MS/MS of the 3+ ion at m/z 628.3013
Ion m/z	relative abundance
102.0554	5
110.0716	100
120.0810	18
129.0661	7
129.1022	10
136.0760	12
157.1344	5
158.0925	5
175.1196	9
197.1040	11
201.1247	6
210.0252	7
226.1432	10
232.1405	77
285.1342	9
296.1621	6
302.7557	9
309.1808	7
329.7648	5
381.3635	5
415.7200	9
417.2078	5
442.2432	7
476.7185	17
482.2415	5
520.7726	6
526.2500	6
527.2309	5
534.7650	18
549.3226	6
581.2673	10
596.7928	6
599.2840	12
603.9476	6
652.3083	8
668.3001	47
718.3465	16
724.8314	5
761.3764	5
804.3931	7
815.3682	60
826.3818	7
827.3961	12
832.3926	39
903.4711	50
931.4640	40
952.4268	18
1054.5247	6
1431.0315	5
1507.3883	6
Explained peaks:
175.1196	y1
232.1405	y2
581.2673	y5
668.3001	y6
815.3682	y7
952.4268	y8
476.7185	y8++
526.2500	y9++
442.2432	b4
718.3465	b6
832.3926	b7
931.4640	b8
534.7650	b9++
826.3818	b14++
158.0925	y1-NH3
197.1040	b2-NH3
724.8314	b12-NH3++
903.4711	a8
285.1342	internal HF
102.0554	imm(E)
110.0716	imm(H)
120.0810	imm(F)
136.0760	imm(Y)
Leading candidate: GRVEFENVHFSYADGR (99%)
Modifications: none
Chemical formula: C83H119N25O26
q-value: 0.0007

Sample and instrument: The study covers Mus musculus and Rattus norvegicus. Sample details: genotype: T178B knockdown (shRNA); treatment: affinity purification with anti-PTPRS; method: Q Exactive HF-X, HCD top25. Digestion of the proteins employed trypsin.